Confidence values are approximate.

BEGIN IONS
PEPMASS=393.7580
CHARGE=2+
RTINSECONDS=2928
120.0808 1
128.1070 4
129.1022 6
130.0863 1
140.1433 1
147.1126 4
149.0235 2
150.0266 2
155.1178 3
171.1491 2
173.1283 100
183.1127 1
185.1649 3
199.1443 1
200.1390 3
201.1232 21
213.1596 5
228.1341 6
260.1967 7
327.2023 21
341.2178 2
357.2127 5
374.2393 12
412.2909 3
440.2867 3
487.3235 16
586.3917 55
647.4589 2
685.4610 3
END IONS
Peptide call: TVVLNLK (0.99)
Chemical formula: C36H67N9O10; Precursor mass error: +0.5 ppm; Share of listed intensity explained: 94%; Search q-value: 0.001; Precursor neutral mass: 785.501 Da
Identified fragments:
129.10	y1-H2O
130.09	y1-NH3
147.11	y1
171.15	VV-CO internal
173.13	a2
183.11	b2-H2O
185.16	VL-CO internal
199.14	VV internal
200.14	LN-CO internal
201.12	b2
213.16	VL internal
228.13	LN internal
260.20	y2
327.20	VLN internal
341.22	LNL internal
357.21	y3-NH3
374.24	y3
440.29	VLNL internal
487.32	y4
586.39	y5
685.46	y6

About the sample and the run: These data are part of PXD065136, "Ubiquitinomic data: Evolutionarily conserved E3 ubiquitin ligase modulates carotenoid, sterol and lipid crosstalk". Sample origin: Phaffia rhodozyma. Sample details: strain: CBS 6938; genotype: wild type; material: cells; time: 12 h culture; extract: K-ε-GG ubiquitin remnant peptide enrichment. Proteins were proteolysed with trypsin. Recorded with HCD fragmentation (instrument: Q Exactive HF-X).